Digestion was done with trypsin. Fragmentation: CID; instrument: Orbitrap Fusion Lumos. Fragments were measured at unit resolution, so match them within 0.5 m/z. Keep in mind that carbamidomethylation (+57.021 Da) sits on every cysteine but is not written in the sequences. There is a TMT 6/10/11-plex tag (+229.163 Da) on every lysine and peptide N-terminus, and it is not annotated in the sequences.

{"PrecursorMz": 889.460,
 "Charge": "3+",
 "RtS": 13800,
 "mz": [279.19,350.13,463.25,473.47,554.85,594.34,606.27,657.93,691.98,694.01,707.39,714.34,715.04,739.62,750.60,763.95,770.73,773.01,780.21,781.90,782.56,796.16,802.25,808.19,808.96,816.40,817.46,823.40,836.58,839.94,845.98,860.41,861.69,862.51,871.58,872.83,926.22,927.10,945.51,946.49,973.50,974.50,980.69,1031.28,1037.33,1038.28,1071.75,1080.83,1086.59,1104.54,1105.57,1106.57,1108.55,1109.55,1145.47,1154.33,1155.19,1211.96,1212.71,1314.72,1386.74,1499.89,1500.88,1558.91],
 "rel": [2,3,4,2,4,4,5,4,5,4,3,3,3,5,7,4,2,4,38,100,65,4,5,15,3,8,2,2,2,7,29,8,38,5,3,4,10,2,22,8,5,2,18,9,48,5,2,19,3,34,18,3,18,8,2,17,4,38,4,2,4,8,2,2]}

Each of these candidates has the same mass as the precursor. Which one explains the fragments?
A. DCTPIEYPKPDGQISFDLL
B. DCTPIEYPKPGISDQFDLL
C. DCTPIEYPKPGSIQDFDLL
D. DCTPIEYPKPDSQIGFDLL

A, peptide DCTPIEYPKPDGQISFDLL.

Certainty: 0.99
Fragment ions: y5 (594.34) | y6 (707.39) | y10 (1104.54) | y12 (1558.91) | y12++ (780.21) | y13++ (861.69) | y14++ (926.22) | y16++ (1031.28) | b3 (606.27) | b5 (816.40) | b6 (945.51) | b7 (1108.55) | b9++ (781.90) | b13++ (980.69) | b14++ (1037.33) | b15++ (1080.83) | b16++ (1154.33) | b17++ (1211.96) | y10-H2O (1086.59) | y15-H2O++ (973.50) | b9-H2O++ (773.01) | b6 M+1 (946.49) | y10 M+1 (1105.57) | b7 M+1 (1109.55)